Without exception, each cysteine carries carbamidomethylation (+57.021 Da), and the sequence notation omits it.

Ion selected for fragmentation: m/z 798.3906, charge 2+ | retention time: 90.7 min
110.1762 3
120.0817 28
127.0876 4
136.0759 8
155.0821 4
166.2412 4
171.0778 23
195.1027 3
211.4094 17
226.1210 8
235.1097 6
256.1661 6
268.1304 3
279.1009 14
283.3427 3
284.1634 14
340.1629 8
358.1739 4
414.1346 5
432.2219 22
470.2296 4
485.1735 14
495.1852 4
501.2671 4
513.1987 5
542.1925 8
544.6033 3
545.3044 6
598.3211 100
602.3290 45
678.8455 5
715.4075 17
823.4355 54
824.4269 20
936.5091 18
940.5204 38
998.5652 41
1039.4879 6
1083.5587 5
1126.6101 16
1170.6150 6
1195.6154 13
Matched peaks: 120.0817 -> immonium F, 136.0759 -> immonium Y, 279.1009 -> b(2), 495.1852 -> b(4)-H2O, 501.2671 -> y(4), 513.1987 -> b(4), 598.3211 -> y(5), 823.4355 -> y(7), 936.5091 -> y(8), 1170.6150 -> y(10)
ID: YDFSFLPQPPQEK
Match probability: 0.99
Modifications: none
Calculated mass: 1594.7668 Da
Error: -0.1 ppm
Share of listed intensity explained: 39%
Bonds covered: 7 of 12
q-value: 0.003
Protein's organism: Mus musculus
Measured neutral mass: 1594.767 Da

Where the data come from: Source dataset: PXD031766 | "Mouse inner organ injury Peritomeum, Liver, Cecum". Taxon: Mus musculus. The sample: strain: C57BL/6J; genotype: wild type; material: peritoneum; site: original labeled patch; treatment: surface matrix labeling with NHS-biotin and distant injury; time: 24 hours post injury; extract: streptavidin pulldown of biotin-labeled matrix. Enzymatic digestion was performed using trypsin. Acquisition: HCD on Q Exactive HF.